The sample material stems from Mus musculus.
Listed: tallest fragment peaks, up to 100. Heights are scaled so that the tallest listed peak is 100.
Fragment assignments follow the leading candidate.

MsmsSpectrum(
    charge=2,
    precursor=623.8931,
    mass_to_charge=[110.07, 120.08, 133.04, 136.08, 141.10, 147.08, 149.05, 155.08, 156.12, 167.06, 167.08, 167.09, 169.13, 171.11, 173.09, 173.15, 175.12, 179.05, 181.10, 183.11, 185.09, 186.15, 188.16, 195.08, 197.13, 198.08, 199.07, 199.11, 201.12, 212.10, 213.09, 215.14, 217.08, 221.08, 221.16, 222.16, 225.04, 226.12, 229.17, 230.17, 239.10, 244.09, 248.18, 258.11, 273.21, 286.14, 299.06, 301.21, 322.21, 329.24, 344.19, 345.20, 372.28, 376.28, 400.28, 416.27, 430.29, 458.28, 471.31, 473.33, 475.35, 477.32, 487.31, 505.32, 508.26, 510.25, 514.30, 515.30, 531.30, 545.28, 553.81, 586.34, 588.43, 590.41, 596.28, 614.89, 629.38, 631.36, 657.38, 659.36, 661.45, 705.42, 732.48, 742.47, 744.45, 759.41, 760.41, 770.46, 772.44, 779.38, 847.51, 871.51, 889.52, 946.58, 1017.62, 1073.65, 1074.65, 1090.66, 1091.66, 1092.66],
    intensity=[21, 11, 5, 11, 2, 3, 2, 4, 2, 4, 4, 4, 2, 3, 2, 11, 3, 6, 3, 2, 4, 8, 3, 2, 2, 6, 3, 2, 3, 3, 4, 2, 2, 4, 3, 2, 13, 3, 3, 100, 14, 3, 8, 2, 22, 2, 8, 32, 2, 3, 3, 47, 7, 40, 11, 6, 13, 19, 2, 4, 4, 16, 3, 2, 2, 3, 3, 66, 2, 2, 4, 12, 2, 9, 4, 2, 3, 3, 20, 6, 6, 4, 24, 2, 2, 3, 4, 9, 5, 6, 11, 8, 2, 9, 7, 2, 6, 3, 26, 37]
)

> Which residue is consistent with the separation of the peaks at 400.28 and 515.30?
The two peaks differ by 115.02; this matches asparagine (N) with deamidation, residue mass 115.03.

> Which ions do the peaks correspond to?
376.28 [y1 +K[TMT6plex]] | 475.35 [y2 +V] | 588.43 [y3 +L] | 732.48 [y5 +GS] | 847.51 [y6 +N[Deamidated]] | 946.58 [y7 +V] | 301.21 [b1 +[TMT6plex]-A] | 400.28 [b2 +V] | 515.30 [b3 +N[Deamidated]] | 659.36 [b5 +GS] | 772.44 [b6 +L] | 871.51 [b7 +V] | 273.21 [a1] | 372.28 [a2] | 487.31 [a3] | 631.36 [a5] | 744.45 [a6] | 614.89 [precursor-H2O++] | 230.17 [whole tag]

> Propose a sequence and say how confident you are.
[TMT6plex]-AVN[Deamidated]GSLVK[TMT6plex]
Confidence: 99%